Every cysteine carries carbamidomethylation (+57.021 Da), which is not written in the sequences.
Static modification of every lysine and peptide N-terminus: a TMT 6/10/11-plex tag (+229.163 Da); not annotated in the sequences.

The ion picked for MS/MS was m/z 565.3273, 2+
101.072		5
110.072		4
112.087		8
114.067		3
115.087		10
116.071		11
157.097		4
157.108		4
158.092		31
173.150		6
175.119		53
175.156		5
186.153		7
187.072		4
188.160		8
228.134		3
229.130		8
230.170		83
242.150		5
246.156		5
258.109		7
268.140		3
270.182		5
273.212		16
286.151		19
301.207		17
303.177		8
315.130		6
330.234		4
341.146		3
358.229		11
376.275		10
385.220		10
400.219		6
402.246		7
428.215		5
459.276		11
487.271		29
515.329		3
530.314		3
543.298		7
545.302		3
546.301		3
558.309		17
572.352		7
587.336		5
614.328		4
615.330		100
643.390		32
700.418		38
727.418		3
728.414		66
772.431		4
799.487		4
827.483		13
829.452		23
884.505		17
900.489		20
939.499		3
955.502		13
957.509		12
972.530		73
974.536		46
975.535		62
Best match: AGEAGLVGAR
ID confidence: confident
Elemental formula: C45[13C]4H85N14[15N]O15; Calculated mass: 1128.6454 Da; Error: -4.7 ppm; Matched intensity: 67%; Bonds covered: 9 of 9; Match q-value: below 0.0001; From protein: Collagen alpha-2(I) chain isoform X1 (col1a2, Q6IQX2); Position in protein: 431-440; Species: Danio rerio; Precursor neutral mass: 1128.640 Da; Order not fixed by the main ion series: none
Identified fragments:
| m/z | ion |
|---|---|
| 112.087 | immonium R-NH3 |
| 157.097 | int(VG) |
| 157.108 | y1-H2O |
| 158.092 | y1-NH3 |
| 175.119 | y1 |
| 187.072 | int(GE) |
| 228.134 | int(VGA) |
| 229.130 | y2-NH3 |
| 230.170 | cleaved tag |
| 242.150 | int(AGL) |
| 246.156 | y2 |
| 258.109 | int(GEA) |
| 270.182 | int(GLV) |
| 273.212 | a1 |
| 286.151 | y3-NH3 |
| 301.207 | b1 |
| 303.177 | y3 |
| 315.130 | int(GEAG) |
| 330.234 | a2 |
| 358.229 | b2 |
| 385.220 | y4-NH3 |
| 402.246 | y4 |
| 459.276 | a3 |
| 487.271 | b3 |
| 515.329 | y5 |
| 530.314 | a4 |
| 558.309 | b4 |
| 572.352 | y6 |
| 587.336 | a5 |
| 615.330 | b5 |
| 643.390 | y7 |
| 700.418 | a6 |
| 728.414 | b6 |
| 772.431 | y8 |
| 799.487 | a7 |
| 827.483 | b7 |
| 829.452 | y9 |
| 884.505 | b8 |

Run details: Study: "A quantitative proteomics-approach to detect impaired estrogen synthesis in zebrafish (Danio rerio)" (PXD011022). The sample comes from Danio rerio. Sample conditions: material: testis; time: 21 days exposure. The peptides result from digestion with trypsin. The instrument in this experiment was Q Exactive.